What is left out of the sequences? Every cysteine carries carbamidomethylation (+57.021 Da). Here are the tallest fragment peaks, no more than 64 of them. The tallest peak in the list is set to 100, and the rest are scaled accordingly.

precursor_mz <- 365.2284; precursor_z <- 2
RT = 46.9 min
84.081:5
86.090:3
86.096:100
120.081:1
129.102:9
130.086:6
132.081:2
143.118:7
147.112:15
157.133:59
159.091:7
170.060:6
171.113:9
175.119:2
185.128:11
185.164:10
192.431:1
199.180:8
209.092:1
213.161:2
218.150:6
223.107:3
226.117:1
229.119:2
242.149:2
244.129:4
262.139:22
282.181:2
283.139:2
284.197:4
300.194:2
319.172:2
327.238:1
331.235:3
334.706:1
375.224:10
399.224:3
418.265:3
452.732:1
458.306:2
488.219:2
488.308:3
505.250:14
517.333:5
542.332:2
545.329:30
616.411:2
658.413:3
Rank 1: ALGLIDK - very high, 99%
Mods: none | Mass error: -1.4 ppm | Intensity explained: 76% | Bond coverage: 6 of 6 | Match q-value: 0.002 | Protein: Acetyl-coenzyme A carboxylase carboxyl transferase subunit alpha (accA, Q1LPF3) | Residues: 257-263 | Taxon: Cupriavidus metallidurans | Stretches of unproven order: none
Marked peaks:
- K-NH3 immonium, 84.081
- L/I immonium, 86.096
- y1-H2O, 129.102
- y1-NH3, 130.086
- internal-LG-CO, 143.118
- y1, 147.112
- a2, 157.133
- internal-LG, 171.113
- b2, 185.128
- internal-ID, 229.119
- b3, 242.149
- y2-H2O, 244.129
- y2, 262.139
- internal-LGL, 284.197
- y3, 375.224
- internal-GLID, 399.224
- y4, 488.308
- y5, 545.329
- y6, 658.413

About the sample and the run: Source species: Cupriavidus metallidurans CH34. The sample: medium: Tris-buffered mineral salt medium with sodium gluconate. The digestion used trypsin. Fragment spectra were generated by HCD and measured on Orbitrap Exploris 480.